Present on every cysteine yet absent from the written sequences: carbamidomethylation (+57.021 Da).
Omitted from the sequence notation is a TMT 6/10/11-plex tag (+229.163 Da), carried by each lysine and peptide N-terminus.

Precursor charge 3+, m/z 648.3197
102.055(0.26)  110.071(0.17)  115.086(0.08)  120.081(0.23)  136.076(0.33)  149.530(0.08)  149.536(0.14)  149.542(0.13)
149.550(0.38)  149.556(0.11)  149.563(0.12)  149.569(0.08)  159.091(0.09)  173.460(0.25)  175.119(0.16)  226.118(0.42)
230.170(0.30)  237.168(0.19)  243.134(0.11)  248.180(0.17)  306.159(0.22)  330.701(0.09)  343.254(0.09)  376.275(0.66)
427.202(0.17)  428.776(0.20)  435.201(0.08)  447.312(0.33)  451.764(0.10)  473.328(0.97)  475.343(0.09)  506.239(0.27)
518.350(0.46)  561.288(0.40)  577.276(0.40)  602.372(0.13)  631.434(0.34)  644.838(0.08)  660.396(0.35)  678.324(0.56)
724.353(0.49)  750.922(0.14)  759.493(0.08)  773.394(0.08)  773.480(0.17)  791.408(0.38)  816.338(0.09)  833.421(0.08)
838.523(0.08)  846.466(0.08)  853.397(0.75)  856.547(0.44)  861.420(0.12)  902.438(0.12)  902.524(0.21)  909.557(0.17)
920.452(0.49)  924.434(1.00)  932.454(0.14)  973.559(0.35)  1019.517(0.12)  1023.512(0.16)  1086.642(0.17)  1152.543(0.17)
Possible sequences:
#1 EMAYEAVELTAAEMR	0.99
Formula: C80[13C]4H136N19[15N]O28S2; Calculated monoisotopic mass: 1941.9379 Da; Error: -0.3 ppm; Bond coverage: 12 of 14; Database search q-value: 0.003; From protein: A-kinase anchor protein 4 (AKAP4, Q5JQC9); Location: 273-287; Protein's organism: Homo sapiens; Observed mass: 1941.937 Da; Cleavage: one end was not made by the enzyme
Peak assignments:
102.055(0.26)[imm E]  110.071(0.17)[?]  115.086(0.08)[?]  120.081(0.23)[?]  136.076(0.33)[imm Y]  149.530(0.08)[?]  149.536(0.14)[?]  149.542(0.13)[?]
149.550(0.38)[?]  149.556(0.11)[?]  149.563(0.12)[?]  149.569(0.08)[?]  159.091(0.09)[?]  173.460(0.25)[?]  175.119(0.16)[y1]  226.118(0.42)[?]
230.170(0.30)[whole tag]  237.168(0.19)[?]  243.134(0.11)[?]  248.180(0.17)[?]  306.159(0.22)[y2]  330.701(0.09)[?]  343.254(0.09)[?]  376.275(0.66)[?]
427.202(0.17)[?]  428.776(0.20)[?]  435.201(0.08)[y3]  447.312(0.33)[?]  451.764(0.10)[?]  473.328(0.97)[?]  475.343(0.09)[?]  506.239(0.27)[y4]
518.350(0.46)[?]  561.288(0.40)[b3]  577.276(0.40)[y5]  602.372(0.13)[?]  631.434(0.34)[?]  644.838(0.08)[?]  660.396(0.35)[?]  678.324(0.56)[y6]
724.353(0.49)[b4]  750.922(0.14)[?]  759.493(0.08)[?]  773.394(0.08)[y7-H2O]  773.480(0.17)[?]  791.408(0.38)[y7]  816.338(0.09)[?]  833.421(0.08)[?]
838.523(0.08)[?]  846.466(0.08)[?]  853.397(0.75)[b5]  856.547(0.44)[?]  861.420(0.12)[?]  902.438(0.12)[y8-H2O]  902.524(0.21)[?]  909.557(0.17)[?]
920.452(0.49)[y8]  924.434(1.00)[b6]  932.454(0.14)[?]  973.559(0.35)[?]  1019.517(0.12)[y9]  1023.512(0.16)[?]  1086.642(0.17)[?]  1152.543(0.17)[b8]

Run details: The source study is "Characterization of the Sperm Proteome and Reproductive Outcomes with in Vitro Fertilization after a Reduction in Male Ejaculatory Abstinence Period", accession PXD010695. Sample organism: Homo sapiens. Sample details: material: sperm from semen; clinical group: normal. Proteins were digested with trypsin. These are HCD spectra acquired on Orbitrap Fusion.